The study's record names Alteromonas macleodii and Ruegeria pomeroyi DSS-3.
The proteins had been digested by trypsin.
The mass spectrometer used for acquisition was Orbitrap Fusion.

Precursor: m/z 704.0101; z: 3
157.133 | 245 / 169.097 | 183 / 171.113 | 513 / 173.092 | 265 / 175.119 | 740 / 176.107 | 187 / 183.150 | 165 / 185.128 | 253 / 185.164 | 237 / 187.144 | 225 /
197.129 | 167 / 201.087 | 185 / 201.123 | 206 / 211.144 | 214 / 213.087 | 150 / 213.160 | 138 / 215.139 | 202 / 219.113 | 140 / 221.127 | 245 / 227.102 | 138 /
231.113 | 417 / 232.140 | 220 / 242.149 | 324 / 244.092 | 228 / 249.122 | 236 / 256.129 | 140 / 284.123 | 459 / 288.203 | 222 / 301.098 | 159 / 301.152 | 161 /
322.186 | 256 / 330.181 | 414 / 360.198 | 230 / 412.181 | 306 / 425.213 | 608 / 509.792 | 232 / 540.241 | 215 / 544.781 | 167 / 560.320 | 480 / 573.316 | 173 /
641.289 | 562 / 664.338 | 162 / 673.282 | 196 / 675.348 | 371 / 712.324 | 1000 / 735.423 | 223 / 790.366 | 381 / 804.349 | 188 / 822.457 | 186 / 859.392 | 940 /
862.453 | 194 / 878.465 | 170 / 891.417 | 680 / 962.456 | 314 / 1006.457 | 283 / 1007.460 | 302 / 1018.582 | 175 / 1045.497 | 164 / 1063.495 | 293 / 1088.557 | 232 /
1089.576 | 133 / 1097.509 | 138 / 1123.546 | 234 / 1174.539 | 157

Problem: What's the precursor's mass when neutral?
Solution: A neutral mass of 2109.008 Da follows from (m/z − 1.00728) × 3.

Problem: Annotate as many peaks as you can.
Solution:
* 175.119 = y1 +R
* 232.140 = y2 +G
* 360.198 = y3 +Q
* 560.320 = y5 +SL
* 675.348 = y6 +D
* 790.366 = y7 +D
* 891.417 = y8 +T
* 962.456 = y9 +A
* 1063.495 = y10 +T
* 249.122 = b2 +FT
* 1045.497 = y10-H2O
* 1174.539 = y11-H2O
* 231.113 = b2-H2O
* 330.181 = b3-H2O
* 221.127 = a2

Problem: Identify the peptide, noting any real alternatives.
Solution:
- FTVIDTAGLETATDDSLQGR, good
Likely interfering peptide: GALC[Carbamidomethyl]GTMPADQFFATDSYR (3+, m/z 703.31): b3 242.149, y3 425.213, y4 540.241, y5 641.289, y6 712.324, y7 859.392, y8 1006.457